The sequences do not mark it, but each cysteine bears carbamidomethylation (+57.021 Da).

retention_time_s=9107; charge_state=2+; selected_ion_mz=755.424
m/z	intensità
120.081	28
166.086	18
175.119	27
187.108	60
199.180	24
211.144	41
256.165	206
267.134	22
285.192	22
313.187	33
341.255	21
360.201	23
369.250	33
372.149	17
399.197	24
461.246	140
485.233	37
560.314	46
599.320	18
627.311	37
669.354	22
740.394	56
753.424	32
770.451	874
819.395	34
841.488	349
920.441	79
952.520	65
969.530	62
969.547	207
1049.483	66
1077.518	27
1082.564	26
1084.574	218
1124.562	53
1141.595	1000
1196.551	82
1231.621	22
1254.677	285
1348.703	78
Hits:
1. AALLGDQAPLVTANR, low, 50%
2. AAILGDQAPLVTANR, low, 50%
Neutral mass: 1508.833 Da
Assignments, taking the likeliest candidate: y1 +R (175.12) | y3 +AN (360.20) | y4 +T (461.25) | y5 +V (560.31) | y7 +PL (770.45) | y8 +A (841.49) | y9 +Q (969.55) | y10 +D (1084.57) | y11 +G (1141.60) | y12 +L (1254.68) | b3 +AAL (256.17) | b4 +L (369.25) | b7 +GDQ (669.35) | b8 +A (740.39) | y7-NH3 (753.42) | y9-NH3 (952.52) | y11-NH3 (1124.56) | a4 (341.26) | internal PL (211.14) | internal GDQA (372.15)

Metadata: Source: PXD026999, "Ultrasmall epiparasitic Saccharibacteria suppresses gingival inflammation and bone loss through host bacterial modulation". The sample material stems from Schaalia odontolytica. Sample details: material: cell wall; medium: brain heart infusion (BHI) broth; time: 24 h growth; extract: mutanolysin-released cell wall proteins. Proteolysis: trypsin. Data acquired on Orbitrap Fusion.